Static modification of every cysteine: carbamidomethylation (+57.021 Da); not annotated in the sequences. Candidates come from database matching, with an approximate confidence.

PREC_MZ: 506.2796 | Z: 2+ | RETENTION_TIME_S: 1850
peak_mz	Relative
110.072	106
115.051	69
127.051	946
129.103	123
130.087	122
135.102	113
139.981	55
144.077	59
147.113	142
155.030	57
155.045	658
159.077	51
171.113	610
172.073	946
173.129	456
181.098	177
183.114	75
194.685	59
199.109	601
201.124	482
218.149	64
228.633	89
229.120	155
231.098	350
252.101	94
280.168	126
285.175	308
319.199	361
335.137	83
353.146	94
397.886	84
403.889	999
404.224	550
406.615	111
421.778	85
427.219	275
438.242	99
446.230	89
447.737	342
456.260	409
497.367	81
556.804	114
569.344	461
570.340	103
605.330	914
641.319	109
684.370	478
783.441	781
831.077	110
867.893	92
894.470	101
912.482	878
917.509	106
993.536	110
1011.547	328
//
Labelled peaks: 147.113 = y1 +K, 218.149 = y2 +A, 319.199 = y3 +T, 456.260 = y4 +H, 228.633 = y4²⁺, 569.344 = y5 +L, 285.175 = y5²⁺, 684.370 = y6 +D, 783.441 = y7 +V, 912.482 = y8 +E, 229.120 = b2 +VE, 129.103 = y1-H2O, 130.087 = y1-NH3, 894.470 = y8-H2O, 447.737 = y8-H2O²⁺, 201.124 = a2, 1011.547 = parent, 110.072 = immonium H
ID: VEVDLHTAK [99%]
Modified residues: none
Elemental formula: C44H74N12O15
Monoisotopic mass: 1010.5397 Da
Bond coverage: 8 of 8
Source protein: Beta-enolase (ENO3, P13929)
Position in protein: 20-28

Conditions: In terms of species, the sample is from Homo sapiens. Fragmented by HCD.